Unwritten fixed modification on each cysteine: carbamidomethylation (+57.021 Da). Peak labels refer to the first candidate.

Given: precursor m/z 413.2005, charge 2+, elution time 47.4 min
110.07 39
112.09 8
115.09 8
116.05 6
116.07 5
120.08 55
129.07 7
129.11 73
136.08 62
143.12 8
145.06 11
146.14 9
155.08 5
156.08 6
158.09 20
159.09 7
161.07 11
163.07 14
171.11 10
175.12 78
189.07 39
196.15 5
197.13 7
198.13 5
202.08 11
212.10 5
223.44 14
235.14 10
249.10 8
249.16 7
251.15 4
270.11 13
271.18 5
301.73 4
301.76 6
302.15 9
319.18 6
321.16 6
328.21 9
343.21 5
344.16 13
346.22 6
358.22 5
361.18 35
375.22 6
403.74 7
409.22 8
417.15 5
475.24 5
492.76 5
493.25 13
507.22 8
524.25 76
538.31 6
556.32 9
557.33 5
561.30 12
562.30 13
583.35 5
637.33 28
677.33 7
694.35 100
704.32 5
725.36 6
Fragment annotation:
- 175.12: y1+
- 361.18: y3+
- 524.25: y4+
- 637.33: y5+
- 694.35: y6+
- 189.07: b2+
- 302.15: b3+
- 158.09: y1-NH3+
- 344.16: y3-NH3+
- 507.22: y4-NH3+
- 677.33: y6-NH3+
- 161.07: a2+
- 143.12: int. GL-CO
- 171.11: int. GL
- 112.09: Imm-R-NH3
- 136.08: Imm-Y
Possible identities:
1. MGLYGER [confident, 98%]
Explained intensity: 51%; Neutral mass: 824.386 Da

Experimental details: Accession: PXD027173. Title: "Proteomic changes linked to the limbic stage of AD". Sample organism: Homo sapiens. The sample: material: brain tissue, entorhinal cortex; clinical group: Alzheimer's disease (Braak stage III-IV); extract: NAS-d3 chemical acetylation, unenriched peptides (global proteome and acetylome). Peptides were produced with trypsin as the protease. Fragmentation: HCD; instrument: Q Exactive HF.